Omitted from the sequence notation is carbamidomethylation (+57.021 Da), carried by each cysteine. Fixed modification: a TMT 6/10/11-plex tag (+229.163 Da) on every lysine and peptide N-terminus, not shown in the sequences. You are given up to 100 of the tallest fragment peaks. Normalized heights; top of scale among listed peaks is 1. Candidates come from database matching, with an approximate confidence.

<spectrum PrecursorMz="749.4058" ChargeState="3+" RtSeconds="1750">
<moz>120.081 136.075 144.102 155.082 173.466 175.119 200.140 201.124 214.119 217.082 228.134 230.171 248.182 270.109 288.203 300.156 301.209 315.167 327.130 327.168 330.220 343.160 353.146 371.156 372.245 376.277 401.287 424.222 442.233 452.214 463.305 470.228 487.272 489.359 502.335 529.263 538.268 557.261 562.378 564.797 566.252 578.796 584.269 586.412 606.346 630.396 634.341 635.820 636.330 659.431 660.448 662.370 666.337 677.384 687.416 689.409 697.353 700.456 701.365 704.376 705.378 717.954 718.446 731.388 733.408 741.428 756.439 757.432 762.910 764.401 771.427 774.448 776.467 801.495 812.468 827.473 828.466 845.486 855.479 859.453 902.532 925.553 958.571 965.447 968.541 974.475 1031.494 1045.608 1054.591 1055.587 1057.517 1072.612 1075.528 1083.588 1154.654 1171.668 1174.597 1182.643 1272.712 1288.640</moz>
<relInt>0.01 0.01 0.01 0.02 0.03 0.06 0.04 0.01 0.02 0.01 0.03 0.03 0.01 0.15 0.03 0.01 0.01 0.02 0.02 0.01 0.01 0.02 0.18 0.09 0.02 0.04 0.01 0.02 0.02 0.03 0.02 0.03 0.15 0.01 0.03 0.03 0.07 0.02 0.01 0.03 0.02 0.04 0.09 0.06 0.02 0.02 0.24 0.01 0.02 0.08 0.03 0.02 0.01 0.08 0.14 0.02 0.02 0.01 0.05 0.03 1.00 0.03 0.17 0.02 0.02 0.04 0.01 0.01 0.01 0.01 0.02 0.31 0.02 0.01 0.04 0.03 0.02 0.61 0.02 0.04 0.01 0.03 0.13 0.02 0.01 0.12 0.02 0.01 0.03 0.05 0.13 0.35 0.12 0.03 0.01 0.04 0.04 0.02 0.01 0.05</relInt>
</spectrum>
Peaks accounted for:
- y1, 175.119
- y2, 288.203
- y3, 401.287
- y4, 502.335
- y5, 630.396
- y6, 687.416
- y7, 774.448
- y8, 845.486
- y9, 958.571
- y10, 1072.612
- b1, 301.209
- b2, 372.245
- b3, 487.272
- b4, 634.341
- b5, 705.378
- b7, 859.453
- b8, 974.475
- b9, 1075.528
- b10, 1174.597
- b11, 1288.640
- y7-H2O, 756.439
- y8-H2O, 827.473
- y8-NH3, 828.466
- y10-NH3, 1055.587
- y11-NH3, 1154.654
- y15-NH3²⁺, 762.910
- b9-H2O, 1057.517
- a4, 606.346
- a5, 677.384
- int(PG), 155.082
- int(NI-CO), 200.140
- int(TV), 201.124
- int(VN), 214.119
- int(DT), 217.082
- int(NI), 228.134
- int(PGD), 270.109
- int(TVN), 315.167
- int(PGDT), 371.156
- int(PGDTV), 470.228
- int(PGDTVN), 584.269
- imm(F), 120.081
- whole tag, 230.171
Possible sequences:
1) AADFAPGDTVNIASGQTLLR | confident, 99%
PTMs: only the fixed ones; Theoretical neutral mass: 2245.1906 Da; Mass error: +2.2 ppm; Explained intensity: 72%; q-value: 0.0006; Neutral mass: 2245.196 Da; Stretches of unproven order: P6-G7

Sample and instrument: The analysed material came from Chlamydomonas reinhardtii. Experimental condition: material: extracellular vesicles from culture medium. Digest: trypsin. Fragmentation was carried out by HCD, with Orbitrap Fusion as the instrument.